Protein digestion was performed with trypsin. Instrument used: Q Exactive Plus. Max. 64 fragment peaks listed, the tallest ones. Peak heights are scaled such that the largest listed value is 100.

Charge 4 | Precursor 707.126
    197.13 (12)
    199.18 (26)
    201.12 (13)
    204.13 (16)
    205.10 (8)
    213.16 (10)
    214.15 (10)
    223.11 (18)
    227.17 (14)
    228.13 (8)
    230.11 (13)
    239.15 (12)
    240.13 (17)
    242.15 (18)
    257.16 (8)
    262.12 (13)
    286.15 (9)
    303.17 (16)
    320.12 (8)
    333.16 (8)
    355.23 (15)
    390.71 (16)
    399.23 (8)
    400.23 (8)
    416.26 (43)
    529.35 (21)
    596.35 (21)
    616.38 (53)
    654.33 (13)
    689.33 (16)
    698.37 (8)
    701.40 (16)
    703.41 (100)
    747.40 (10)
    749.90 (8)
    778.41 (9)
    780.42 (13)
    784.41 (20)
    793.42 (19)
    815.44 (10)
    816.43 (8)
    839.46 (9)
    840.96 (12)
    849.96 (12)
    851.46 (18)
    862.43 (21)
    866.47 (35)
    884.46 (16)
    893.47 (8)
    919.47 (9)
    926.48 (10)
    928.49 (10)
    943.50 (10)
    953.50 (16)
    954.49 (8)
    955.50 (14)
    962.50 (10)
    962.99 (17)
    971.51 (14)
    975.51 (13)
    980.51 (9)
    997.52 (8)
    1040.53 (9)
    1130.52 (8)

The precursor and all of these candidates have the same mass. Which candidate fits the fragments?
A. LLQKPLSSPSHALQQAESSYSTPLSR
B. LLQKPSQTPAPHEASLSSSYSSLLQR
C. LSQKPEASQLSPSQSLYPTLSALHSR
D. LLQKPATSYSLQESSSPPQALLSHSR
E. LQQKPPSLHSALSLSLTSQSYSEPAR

Option B: LLQKPSQTPAPHEASLSSSYSSLLQR.

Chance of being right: 99%
Annotated peaks: [(303.17, "y2"), (416.26, "y3"), (529.35, "y4"), (616.38, "y5"), (703.41, "y6"), (866.47, "y7"), (953.50, "y8"), (1040.53, "y9"), (227.17, "b2"), (355.23, "b3"), (749.90, "b14++"), (793.42, "b15++"), (849.96, "b16++"), (893.47, "b17++"), (980.51, "b19++"), (884.46, "b25+++"), (286.15, "y2-NH3"), (399.23, "y3-NH3"), (784.41, "b15-H2O++"), (840.96, "b16-H2O++"), (971.51, "b19-H2O++"), (199.18, "a2"), (201.12, "internal SL"), (214.15, "internal LQ-CO"), (230.11, "internal QT"), (242.15, "internal LQ"), (257.16, "internal QK")]